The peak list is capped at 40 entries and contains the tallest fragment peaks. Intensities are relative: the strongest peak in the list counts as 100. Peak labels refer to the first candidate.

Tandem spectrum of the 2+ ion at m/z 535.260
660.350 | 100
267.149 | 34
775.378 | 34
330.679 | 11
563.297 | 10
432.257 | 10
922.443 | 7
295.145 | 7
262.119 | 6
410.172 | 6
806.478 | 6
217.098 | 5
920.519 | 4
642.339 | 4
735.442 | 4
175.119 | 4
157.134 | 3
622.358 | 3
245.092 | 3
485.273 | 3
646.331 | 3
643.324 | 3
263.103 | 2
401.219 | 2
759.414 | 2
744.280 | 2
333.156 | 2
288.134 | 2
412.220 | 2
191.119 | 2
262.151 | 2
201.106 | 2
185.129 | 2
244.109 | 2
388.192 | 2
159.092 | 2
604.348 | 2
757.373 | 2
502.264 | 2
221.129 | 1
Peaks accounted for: y1 (175.119), y2 (262.151), y4 (432.257), y5 (563.297), y6 (660.350), y6^2 (330.679), y7 (775.378), y7^2 (388.192), y8 (922.443), b2 (295.145), b3 (410.172), y6-18 (642.339), y6-17 (643.324), y7-18 (757.373), a2 (267.149), internal FD (263.103)
Candidate: FFDPMGLSR
Posterior probability: 99%
Monoisotopic mass: 1068.5063 Da | Explained intensity: 78% | Bonds covered: 7 of 8 | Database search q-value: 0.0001 | Measured neutral mass: 1068.505 Da | Order taken from the database: G6-L7

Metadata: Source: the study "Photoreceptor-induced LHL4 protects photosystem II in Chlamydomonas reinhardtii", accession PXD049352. Source organism: Chlamydomonas reinhardtii. Digestion: trypsin. Mass spectrometer used: Orbitrap Exploris 480.